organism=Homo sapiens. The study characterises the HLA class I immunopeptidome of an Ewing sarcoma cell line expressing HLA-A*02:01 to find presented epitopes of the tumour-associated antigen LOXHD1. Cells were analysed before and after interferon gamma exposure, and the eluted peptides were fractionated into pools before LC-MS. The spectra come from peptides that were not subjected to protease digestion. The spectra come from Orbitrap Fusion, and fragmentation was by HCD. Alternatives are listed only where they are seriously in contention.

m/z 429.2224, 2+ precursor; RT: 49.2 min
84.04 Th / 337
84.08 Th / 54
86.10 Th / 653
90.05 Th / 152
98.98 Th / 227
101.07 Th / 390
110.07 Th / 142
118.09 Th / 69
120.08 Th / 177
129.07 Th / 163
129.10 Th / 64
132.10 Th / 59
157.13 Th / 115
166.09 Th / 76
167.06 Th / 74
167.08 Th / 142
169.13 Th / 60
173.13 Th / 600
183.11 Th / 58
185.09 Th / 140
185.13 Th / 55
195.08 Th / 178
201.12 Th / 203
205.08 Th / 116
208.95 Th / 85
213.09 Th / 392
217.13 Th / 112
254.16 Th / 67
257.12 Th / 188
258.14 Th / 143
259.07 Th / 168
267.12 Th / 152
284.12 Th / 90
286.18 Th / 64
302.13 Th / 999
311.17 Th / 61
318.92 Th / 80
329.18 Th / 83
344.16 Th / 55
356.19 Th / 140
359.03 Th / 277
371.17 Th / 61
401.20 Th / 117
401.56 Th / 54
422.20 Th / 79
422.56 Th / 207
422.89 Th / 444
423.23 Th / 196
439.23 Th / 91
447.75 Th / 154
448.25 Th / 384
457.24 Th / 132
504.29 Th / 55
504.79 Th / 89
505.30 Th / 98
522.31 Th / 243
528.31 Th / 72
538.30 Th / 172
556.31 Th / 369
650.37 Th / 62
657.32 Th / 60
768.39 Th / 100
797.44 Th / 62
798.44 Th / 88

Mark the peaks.
302.13 → y3
86.10 → immonium L/I
173.13 → a2
101.07 → immonium Q
556.31 → b6
84.04 → immonium Q-NH3
201.12 → b2
257.12 → int. GAQ
538.30 → b6-H2O
90.05 → y1
258.14 → b3
356.19 → int. GAQV
457.24 → b5
401.20 → y4
205.08 → y2
768.39 → b8
439.23 → b5-H2O
284.12 → y3-H2O
329.18 → b4
528.31 → a6
311.17 → b4-H2O
657.32 → y7
183.11 → b2-H2O

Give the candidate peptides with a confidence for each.
SLGAQVPDA
Estimated probability: 0.99

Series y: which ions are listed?
y1, y2, y3, y4 and y7.

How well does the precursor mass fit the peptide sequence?
The m/z should be 429.2218 in theory, so the error is +1.4 ppm.

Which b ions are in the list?
b2, b3, b4, b5, b6 and b8.